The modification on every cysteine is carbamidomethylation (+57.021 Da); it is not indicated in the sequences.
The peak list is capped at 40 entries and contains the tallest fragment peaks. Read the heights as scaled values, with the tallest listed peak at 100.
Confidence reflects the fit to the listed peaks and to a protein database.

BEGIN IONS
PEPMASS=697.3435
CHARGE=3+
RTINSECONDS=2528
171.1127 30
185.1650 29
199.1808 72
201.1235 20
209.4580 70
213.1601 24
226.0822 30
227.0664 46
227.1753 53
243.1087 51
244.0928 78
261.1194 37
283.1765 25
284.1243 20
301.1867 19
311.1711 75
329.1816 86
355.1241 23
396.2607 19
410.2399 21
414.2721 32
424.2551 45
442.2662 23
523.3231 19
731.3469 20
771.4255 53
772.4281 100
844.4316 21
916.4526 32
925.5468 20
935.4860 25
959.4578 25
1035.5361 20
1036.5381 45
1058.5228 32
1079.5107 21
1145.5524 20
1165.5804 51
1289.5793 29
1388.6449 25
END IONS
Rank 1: LGGTIVN[+0.9840]IRPYQADSNEQN
Match confidence: 0.80
Competing matches: LGGTIVNIRPYQADSN[+0.9840]EQN (prob. 0.05); something else (prob. 0.15)
Protein: Phycobilisome 8.9 kDa linker polypeptide, phycocyanin-associated, rod (cpcD, P73202)
Protein positions: 65-83
Observed mass: 2089.009 Da
Ion assignments (first sequence): 261.1194 is y2; 171.1127 is b2; 329.1816 is b4; 442.2662 is b5; 925.5468 is b9; 243.1087 is y2-H2O; 244.0928 is y2-NH3; 311.1711 is b4-H2O; 424.2551 is b5-H2O; 523.3231 is b6-H2O; 301.1867 is a4; 414.2721 is a5

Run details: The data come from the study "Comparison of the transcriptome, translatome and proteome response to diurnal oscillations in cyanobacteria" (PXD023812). In terms of species, the sample is from Synechocystis sp. PCC 6803 substr. GT-I. Conditions of this sample: strain: PCC 6803 substrain GT-I; material: cells; medium: BG-11; setting: turbidostat photobioreactor, artificial day-night light regime, 7% CO2. Peptides were produced with trypsin as the protease. Fragmentation by HCD; spectra measured on Q Exactive HF.